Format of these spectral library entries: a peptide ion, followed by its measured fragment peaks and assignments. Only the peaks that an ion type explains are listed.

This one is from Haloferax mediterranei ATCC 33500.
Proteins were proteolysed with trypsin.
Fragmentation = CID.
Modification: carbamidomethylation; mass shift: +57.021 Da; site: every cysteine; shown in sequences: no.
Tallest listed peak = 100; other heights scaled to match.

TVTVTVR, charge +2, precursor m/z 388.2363
[74.0594,7] (a1)
[173.1278,100] (a2)
[175.1194,6] (y1)
[201.1226,51] (b2)
[229.1413,3] (y4-17^2)
[279.1749,8] (y5-18^2)
[284.1608,3] (b3-18)
[302.1763,3] (b3)
[358.2096,5] (y3-17)
[375.2304,6] (y3)
[379.2291,9] (parent-18^2)
[474.3026,6] (y4)
[575.3494,71] (y5)
[674.4068,3] (y6)
Certainty: 95%

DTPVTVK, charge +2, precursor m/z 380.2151
[70.0644,13] (imm. P)
[74.0589,3] (imm. T)
[147.1141,7] (y1)
[189.0863,67] (a2)
[197.1279,4] (int PV)
[199.1084,2] (int TP)
[217.0803,76] (b2)
[246.1811,2] (y2)
[272.1776,72] (y5^2)
[347.2271,10] (y3)
[371.2064,22] (parent-18^2)
[371.7012,21] (parent-17^2)
[397.2428,4] (int PVTV)
[446.2927,6] (y4)
[525.3293,2] (y5-18)
[543.3484,100] (y5)
Certainty: 95%

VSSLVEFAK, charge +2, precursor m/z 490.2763
[72.0807,100] (imm. V)
[86.0961,10] (imm. L/I)
[102.0529,4] (imm. E)
[159.1124,32] (a2)
[169.0970,9] (b2-18)
[175.0703,6] (int SS)
[187.1080,42] (b2)
[201.1185,4] (y2-17)
[218.1468,7] (y2)
[256.1284,5] (b3-18)
[300.1891,3] (int SLV)
[348.1967,3] (y3-17)
[359.2254,4] (a4)
[365.2200,5] (y3)
[376.1831,4] (int VEF)
[387.2246,7] (b4)
[388.2184,9] (y7-18^2)
[388.7087,3] (y7-17^2)
[440.7375,3] (y8^2)
[481.2650,10] (parent-18^2)
[494.2532,5] (y4)
[593.3275,16] (y5)
[706.4022,9] (y6)
[793.4399,34] (y7)
[862.4626,4] (y8-18)
[880.4760,26] (y8)
Certainty: 99%